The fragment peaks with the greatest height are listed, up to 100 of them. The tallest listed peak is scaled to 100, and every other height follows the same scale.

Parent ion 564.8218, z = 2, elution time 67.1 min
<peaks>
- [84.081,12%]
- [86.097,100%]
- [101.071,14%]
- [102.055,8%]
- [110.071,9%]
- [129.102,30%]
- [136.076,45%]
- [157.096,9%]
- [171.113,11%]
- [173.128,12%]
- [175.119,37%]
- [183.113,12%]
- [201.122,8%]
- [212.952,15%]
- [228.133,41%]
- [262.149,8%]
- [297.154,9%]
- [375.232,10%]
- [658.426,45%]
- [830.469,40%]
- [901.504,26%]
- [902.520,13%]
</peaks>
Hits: {"AGVAGDGLLLSR": "99%"}
Elemental formula: C48H85N15O16
Calculated mass: 1127.6299 Da
Matched intensity: 78%
Bonds covered: 6 of 11
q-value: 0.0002
Residues whose order the peaks leave open: A1-V3, G5-D6, G7-L9
Assignments:
86.097 → imm. L/I
101.071 → a2
129.102 → internal GV-CO
157.096 → internal GV
171.113 → internal VA
173.128 → internal LS-CO
175.119 → y1
183.113 → internal LS-H2O
201.122 → internal LS
228.133 → b3
262.149 → y2
375.232 → y3
658.426 → y6
830.469 → y8
901.504 → y9

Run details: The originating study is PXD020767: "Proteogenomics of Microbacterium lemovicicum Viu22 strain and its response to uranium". The sample material stems from Microbacterium sp. LEw-1055. Sample conditions: strain: Viu22. Protein digestion was performed with trypsin. Instrument used: Q Exactive HF.